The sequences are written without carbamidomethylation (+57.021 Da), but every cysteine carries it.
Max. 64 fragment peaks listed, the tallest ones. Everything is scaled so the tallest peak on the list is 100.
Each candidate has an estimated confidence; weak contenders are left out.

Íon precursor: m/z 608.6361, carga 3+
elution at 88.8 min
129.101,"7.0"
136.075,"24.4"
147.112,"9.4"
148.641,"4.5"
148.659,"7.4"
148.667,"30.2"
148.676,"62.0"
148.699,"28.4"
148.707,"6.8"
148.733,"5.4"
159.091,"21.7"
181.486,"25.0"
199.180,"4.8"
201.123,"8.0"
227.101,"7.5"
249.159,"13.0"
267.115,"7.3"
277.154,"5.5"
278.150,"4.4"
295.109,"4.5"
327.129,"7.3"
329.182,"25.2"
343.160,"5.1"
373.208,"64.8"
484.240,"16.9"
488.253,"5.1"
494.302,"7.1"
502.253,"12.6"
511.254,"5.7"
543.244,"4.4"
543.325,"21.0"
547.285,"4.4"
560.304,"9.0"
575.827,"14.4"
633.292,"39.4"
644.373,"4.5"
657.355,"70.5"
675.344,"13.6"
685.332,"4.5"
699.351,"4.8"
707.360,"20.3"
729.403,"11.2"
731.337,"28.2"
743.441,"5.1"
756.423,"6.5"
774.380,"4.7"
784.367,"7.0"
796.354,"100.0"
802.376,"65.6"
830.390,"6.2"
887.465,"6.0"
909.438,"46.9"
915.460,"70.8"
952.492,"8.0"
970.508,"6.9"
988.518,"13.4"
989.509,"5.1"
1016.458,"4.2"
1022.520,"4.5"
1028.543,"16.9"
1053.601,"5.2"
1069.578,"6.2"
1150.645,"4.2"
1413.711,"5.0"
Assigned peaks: 796.354 -> y(6); 915.460 -> b(9); 802.376 -> b(8); 373.208 -> y(3); 909.438 -> y(7); 633.292 -> y(5); 731.337 -> b(7); 136.075 -> imm Y; 1028.543 -> b(10); 484.240 -> y(4)-H2O; 249.159 -> int(IY-CO); 502.253 -> y(4); 147.112 -> y(1); 227.101 -> int(EP); 267.115 -> int(YM-CO); 784.367 -> b(8)-H2O; 129.101 -> y(1)-H2O; 830.390 -> b(15)-H2O^2+; 887.465 -> a(9); 277.154 -> int(IY); 488.253 -> b(4); 774.380 -> a(8); 1022.520 -> y(8); 295.109 -> int(YM); 547.285 -> y(9)^2+
Possible identities:
  KMIDAGDALIYMEPEK [99%]
Modifications: none | Calculated mass: 1822.8845 Da | Precursor mass error: +1.1 ppm | Explained intensity: 53% | Backbone bonds with an ion: 9 of 15 | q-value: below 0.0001 | Protein's organism: Homo sapiens | Precursor neutral mass: 1822.886 Da | Residues whose order the peaks leave open: K1-D4, A5-D7, P14-E15
Likely interfering peptide: VENMVDQLLR, charge 2, m/z 608.82; its peaks: 343.160 -> b(3); 644.373 -> y(5); 743.441 -> y(6); 988.518 -> y(8)

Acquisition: Biological source: Homo sapiens. Sample conditions: strain: HEK293T; material: cells; genotype: overexpression of FLAG-tagged LARS; extract: anti-FLAG affinity purification, in-gel digest of LARS band. Digested with trypsin. MS used: Orbitrap Eclipse.